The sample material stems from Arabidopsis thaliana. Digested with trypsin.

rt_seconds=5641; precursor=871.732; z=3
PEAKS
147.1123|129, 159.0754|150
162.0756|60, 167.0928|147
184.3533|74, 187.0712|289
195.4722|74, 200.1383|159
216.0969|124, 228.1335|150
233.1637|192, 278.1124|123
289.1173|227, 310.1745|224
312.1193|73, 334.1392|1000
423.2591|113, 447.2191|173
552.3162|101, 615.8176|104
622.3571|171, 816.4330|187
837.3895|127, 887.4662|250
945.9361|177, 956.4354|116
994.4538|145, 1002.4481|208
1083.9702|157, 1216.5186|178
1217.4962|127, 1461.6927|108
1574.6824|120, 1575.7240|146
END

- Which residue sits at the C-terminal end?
  That is lysine (K).

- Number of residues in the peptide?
  The peptide is 22 residues long.

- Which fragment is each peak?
  y1 147.11 | y2 310.17 | y3 423.26 | y5 622.36 | y6 816.43 | y7 887.47 | y14++ 837.39 | y17++ 1002.45 | y18++ 1083.97 | b2 187.07 | b3 334.14 | b4 447.22 | a2 159.08 | internal NT 216.10 | internal YN 278.11

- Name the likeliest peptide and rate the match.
  DAFIYNTDVDDDNDIAH(+57.02)AQIYK (fairly high)

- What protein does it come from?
  Protein PAL OF QUIRKY (POQ, Q9LF06), residues 443 to 464; it is shared, with other genes numbering 1.